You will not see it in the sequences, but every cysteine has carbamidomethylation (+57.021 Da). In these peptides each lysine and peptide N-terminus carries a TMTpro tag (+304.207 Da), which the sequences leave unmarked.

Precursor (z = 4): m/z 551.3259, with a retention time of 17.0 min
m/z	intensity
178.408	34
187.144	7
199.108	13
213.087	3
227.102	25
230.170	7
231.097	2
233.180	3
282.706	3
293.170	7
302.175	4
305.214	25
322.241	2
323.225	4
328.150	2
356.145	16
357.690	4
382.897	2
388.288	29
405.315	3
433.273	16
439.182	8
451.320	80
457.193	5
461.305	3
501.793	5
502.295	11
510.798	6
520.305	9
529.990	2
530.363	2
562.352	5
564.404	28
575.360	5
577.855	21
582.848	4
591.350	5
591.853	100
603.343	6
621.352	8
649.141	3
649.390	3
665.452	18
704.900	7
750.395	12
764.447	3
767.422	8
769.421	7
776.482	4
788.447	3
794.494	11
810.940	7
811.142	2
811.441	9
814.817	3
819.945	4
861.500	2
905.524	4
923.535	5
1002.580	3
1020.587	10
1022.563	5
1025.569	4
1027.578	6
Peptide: QSTEKPEETLK
ID confidence: 99%
Other contenders: n/a
Elemental formula: C78[13C]21H167N17[15N]6O31
Monoisotopic mass: 2201.2725 Da
Backbone bonds with an ion: 10 of 10
Order not shown by the fragments: none
Ion assignments:
* 199.108 = internal-PE-CO
* 213.087 = internal-TE-H2O
* 227.102 = internal-PE
* 231.097 = internal-TE
* 282.706 = y2 2+
* 305.214 = cleaved tag
* 356.145 = internal-PEE
* 433.273 = b1
* 451.320 = y1
* 457.193 = internal-PEET
* 501.793 = y6-H2O 2+
* 502.295 = b2-H2O
* 510.798 = y6 2+
* 520.305 = b2
* 530.363 = internal-KP
* 562.352 = internal-EK
* 564.404 = y2
* 582.848 = b5-H2O 2+
* 591.853 = b5 2+
* 603.343 = b3-H2O
* 621.352 = b3
* 665.452 = y3
* 704.900 = b7 2+
* 750.395 = b4
* 769.421 = b8 2+
* 776.482 = y4-H2O
* 788.447 = internal-EKPE
* 794.494 = y4
* 810.940 = b9-H2O 2+
* 811.441 = b9-H2O 2+ M+1
* 819.945 = b9 2+
* 905.524 = y5-H2O
* 923.535 = y5
* 1002.580 = y6-H2O
* 1020.587 = y6

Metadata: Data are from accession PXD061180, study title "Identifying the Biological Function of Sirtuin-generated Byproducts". Species of origin: Homo sapiens. The sample: strain: HCT116; material: cell lysate; extract: soluble fraction after 48-58 °C heat gradient; multiplexed treatments: water control, O-acetyl-ADP-ribose, ADP-ribose, nicotinamide, NAD, AMP (1 mM each). The proteins were cleaved with trypsin. Mass spectrometer: Orbitrap Fusion Lumos. Fragmentation method: HCD.